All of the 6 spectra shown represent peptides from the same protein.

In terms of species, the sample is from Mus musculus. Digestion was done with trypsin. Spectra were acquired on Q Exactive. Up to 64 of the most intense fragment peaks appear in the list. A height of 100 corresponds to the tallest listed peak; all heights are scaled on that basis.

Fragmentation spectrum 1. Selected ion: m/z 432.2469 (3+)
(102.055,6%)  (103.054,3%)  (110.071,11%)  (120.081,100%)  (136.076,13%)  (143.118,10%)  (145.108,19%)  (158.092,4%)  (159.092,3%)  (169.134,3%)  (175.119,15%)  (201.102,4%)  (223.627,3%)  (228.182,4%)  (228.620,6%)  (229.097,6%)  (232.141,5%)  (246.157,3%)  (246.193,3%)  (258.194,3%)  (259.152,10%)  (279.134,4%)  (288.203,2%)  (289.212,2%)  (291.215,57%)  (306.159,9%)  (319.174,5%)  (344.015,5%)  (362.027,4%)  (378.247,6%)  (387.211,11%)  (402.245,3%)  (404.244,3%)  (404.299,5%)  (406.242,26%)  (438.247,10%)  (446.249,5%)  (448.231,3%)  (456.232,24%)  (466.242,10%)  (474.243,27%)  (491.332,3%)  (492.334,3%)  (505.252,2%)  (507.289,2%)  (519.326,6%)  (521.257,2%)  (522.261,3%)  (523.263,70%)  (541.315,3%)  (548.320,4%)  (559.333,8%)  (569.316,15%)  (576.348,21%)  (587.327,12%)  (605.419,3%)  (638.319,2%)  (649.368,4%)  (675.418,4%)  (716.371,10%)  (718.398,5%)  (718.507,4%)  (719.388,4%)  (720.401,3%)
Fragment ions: {"291.215": "y1", "406.242": "y2", "519.326": "y3", "576.348": "y4", "675.418": "y5", "232.141": "b1", "319.174": "b2", "466.242": "b3", "523.263": "b4", "719.388": "b6", "448.231": "b3-H2O", "505.252": "b4-H2O", "438.247": "a3", "120.081": "imm(F)", "145.108": "cleaved tag"}
Match: (itraq4)-SSFGPVGLDK(itraq4) (confidence 99%)

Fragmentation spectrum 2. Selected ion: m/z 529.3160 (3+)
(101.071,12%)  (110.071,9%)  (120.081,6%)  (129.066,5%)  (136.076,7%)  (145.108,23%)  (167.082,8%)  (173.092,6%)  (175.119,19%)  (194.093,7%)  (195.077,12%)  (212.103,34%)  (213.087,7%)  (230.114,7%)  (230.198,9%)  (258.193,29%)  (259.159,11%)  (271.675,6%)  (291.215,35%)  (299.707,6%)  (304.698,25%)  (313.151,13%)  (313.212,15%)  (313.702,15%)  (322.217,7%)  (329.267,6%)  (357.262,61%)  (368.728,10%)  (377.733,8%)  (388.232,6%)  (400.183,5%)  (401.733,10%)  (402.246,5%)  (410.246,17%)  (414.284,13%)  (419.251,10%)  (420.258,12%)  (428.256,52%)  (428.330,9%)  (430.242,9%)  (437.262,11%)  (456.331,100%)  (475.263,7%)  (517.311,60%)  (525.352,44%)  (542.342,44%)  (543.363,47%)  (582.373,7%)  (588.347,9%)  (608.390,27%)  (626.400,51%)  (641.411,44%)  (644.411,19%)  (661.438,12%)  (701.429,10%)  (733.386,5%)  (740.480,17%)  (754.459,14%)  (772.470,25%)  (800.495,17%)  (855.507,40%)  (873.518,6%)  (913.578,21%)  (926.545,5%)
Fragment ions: {"291.215": "y1", "420.258": "y2", "517.311": "y3", "259.159": "y3++", "733.386": "y5", "258.193": "b1", "414.284": "b3", "542.342": "b4", "641.411": "b5", "740.480": "b6", "402.246": "y2-H2O", "230.198": "a1", "101.071": "imm(Q)", "145.108": "cleaved tag"}
Match: (itraq4)-LGVQVVITDPEK(itraq4) (confidence 98%)

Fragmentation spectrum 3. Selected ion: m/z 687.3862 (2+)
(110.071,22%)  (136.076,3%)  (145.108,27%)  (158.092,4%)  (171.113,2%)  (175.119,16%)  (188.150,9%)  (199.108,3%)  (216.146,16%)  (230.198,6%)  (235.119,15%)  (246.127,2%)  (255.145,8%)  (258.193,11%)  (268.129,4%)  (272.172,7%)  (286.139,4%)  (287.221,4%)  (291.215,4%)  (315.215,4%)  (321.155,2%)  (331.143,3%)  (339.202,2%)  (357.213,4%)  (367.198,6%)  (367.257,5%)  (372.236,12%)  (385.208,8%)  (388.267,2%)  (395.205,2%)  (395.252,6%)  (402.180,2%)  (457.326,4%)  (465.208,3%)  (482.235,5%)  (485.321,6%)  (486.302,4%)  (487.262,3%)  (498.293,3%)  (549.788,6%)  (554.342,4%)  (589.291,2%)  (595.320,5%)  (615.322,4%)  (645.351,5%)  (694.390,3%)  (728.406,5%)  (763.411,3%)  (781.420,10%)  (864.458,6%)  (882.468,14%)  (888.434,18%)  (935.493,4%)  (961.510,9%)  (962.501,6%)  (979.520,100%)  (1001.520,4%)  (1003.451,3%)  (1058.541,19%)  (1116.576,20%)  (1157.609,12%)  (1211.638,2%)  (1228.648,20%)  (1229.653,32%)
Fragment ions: {"175.119": "y1", "395.205": "y3", "482.235": "y4", "595.320": "y5", "694.390": "y6", "781.420": "y7", "882.468": "y8", "979.520": "y9", "1116.576": "y10", "258.193": "b1", "395.252": "b2", "158.092": "y1-NH3", "321.155": "y2-NH3", "465.208": "y4-NH3", "763.411": "y7-H2O", "864.458": "y8-H2O", "961.510": "y9-H2O", "962.501": "y9-NH3", "549.788": "y10-H2O++", "230.198": "a1", "367.257": "a2", "171.113": "internal PT-CO", "199.108": "internal PT", "235.119": "internal HP", "268.129": "internal PTS-H2O", "286.139": "internal PTS", "357.213": "internal VISG", "385.208": "internal PTSV", "498.293": "internal PTSVI", "110.071": "imm(H)", "136.076": "imm(Y)", "145.108": "cleaved tag"}
Match: (itraq4)-IHPTSVISGYR (confidence 99%)

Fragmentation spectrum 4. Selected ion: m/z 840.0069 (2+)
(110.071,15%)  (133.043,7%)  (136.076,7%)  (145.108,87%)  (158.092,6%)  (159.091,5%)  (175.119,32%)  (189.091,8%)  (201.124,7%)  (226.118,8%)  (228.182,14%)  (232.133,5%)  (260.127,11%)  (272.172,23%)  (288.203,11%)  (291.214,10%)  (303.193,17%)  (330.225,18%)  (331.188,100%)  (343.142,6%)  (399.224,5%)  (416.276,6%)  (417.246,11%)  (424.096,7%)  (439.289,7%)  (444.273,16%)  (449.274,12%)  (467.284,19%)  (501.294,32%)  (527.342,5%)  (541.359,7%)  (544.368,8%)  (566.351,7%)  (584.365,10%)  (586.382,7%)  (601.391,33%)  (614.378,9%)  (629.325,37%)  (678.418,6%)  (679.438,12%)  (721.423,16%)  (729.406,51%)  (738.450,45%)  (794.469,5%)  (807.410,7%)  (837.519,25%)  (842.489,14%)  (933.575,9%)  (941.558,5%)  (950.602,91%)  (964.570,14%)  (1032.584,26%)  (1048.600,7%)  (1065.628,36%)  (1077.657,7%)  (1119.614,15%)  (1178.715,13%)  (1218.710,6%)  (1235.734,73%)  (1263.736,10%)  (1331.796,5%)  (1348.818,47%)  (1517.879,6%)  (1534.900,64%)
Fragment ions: {"175.119": "y1", "272.172": "y2", "544.368": "y3", "601.391": "y4", "738.450": "y5", "837.519": "y6", "950.602": "y7", "1065.628": "y8", "1178.715": "y9", "1235.734": "y10", "1348.818": "y11", "331.188": "b1", "444.273": "b2", "501.294": "b3", "614.378": "b4", "729.406": "b5", "842.489": "b6", "941.558": "b7", "158.092": "y1-NH3", "527.342": "y3-NH3", "584.365": "y4-NH3", "721.423": "y5-NH3", "933.575": "y7-NH3", "1048.600": "y8-NH3", "1218.710": "y10-NH3", "1331.796": "y11-NH3", "303.193": "a1", "416.276": "a2", "586.382": "a4", "330.225": "internal GK(itraq4)", "399.224": "internal IGLD", "467.284": "internal HGK(itraq4)", "566.351": "internal VHGK(itraq4)", "110.071": "imm(H)", "159.091": "imm(W)", "145.108": "cleaved tag"}
Match: (itraq4)-WIGLDLVHGK(itraq4)PR (confidence 99%)

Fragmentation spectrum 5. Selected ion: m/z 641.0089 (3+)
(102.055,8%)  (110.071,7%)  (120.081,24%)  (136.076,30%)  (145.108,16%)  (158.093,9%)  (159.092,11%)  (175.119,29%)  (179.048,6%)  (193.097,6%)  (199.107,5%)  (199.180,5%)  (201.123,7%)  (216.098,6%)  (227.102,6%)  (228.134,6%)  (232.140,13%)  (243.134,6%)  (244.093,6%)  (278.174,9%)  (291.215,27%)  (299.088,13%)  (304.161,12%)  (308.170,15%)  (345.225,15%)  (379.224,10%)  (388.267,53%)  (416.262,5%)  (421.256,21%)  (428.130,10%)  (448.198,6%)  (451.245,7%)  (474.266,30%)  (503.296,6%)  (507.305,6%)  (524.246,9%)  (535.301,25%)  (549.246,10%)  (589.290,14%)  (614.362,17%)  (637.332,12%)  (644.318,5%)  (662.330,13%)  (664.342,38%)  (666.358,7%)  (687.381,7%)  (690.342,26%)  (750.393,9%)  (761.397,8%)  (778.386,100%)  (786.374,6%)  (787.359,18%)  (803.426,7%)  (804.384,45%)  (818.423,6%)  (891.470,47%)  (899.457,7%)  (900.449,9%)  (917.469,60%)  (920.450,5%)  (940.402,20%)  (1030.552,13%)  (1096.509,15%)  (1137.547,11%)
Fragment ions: {"175.119": "y1", "232.140": "y2", "345.225": "y3", "474.266": "y4", "589.290": "y5", "690.342": "y6", "804.384": "y7", "917.469": "y8", "1030.552": "y9", "308.170": "b1", "421.256": "b2", "535.301": "b3", "664.342": "b4", "778.386": "b5", "891.470": "b6", "158.093": "y1-NH3", "786.374": "y7-H2O", "787.359": "y7-NH3", "899.457": "y8-H2O", "900.449": "y8-NH3", "507.305": "a3", "750.393": "a5", "216.098": "internal NT", "228.134": "internal IN", "243.134": "internal EL", "244.093": "internal NE", "102.055": "imm(E)", "136.076": "imm(Y)", "145.108": "cleaved tag"}
Match: (itraq4)-YINENLIINTDELGR (confidence 99%)

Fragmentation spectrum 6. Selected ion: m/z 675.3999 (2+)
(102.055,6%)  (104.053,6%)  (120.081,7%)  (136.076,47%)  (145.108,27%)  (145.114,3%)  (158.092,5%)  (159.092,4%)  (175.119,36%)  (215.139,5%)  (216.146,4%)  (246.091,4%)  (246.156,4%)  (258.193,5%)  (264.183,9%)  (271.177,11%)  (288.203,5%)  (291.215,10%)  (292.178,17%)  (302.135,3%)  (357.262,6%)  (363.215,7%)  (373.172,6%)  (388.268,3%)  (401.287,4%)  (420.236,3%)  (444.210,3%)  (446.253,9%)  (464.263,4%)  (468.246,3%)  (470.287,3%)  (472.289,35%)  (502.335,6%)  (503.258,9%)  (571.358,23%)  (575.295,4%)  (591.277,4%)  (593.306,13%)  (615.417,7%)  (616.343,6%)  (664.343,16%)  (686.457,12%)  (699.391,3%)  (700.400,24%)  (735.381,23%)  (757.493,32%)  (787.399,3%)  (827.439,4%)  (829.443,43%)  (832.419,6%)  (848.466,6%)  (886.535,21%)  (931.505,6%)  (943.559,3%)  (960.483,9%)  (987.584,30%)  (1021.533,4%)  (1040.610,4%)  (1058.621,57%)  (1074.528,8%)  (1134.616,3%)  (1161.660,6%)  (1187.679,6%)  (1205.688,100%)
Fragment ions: {"175.119": "y1", "288.203": "y2", "401.287": "y3", "502.335": "y4", "615.417": "y5", "686.457": "y6", "757.493": "y7", "886.535": "y8", "987.584": "y9", "1058.621": "y10", "292.178": "b1", "363.215": "b2", "464.263": "b3", "593.306": "b4", "664.343": "b5", "735.381": "b6", "848.466": "b7", "158.092": "y1-NH3", "271.177": "y2-NH3", "1040.610": "y10-H2O", "446.253": "b3-H2O", "575.295": "b4-H2O", "931.505": "b8-H2O", "264.183": "a1", "215.139": "internal IT", "302.135": "internal ATE", "373.172": "internal ATEA", "102.055": "imm(E)", "120.081": "imm(F)", "145.108": "cleaved tag"}
Match: (itraq4)-FATEAAITILR (confidence 99%)

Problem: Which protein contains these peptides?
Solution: T-complex protein 1 subunit alpha (Tcp1, P11983).

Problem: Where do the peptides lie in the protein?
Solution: SSFGPVGLDK (34-43), IHPTSVISGYR (112-122), YINENLIINTDELGR (131-145), LGVQVVITDPEK (248-259), WIGLDLVHGKPR (485-496), FATEAAITILR (516-526).

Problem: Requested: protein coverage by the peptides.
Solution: 71 of 556 residues, which is 13%.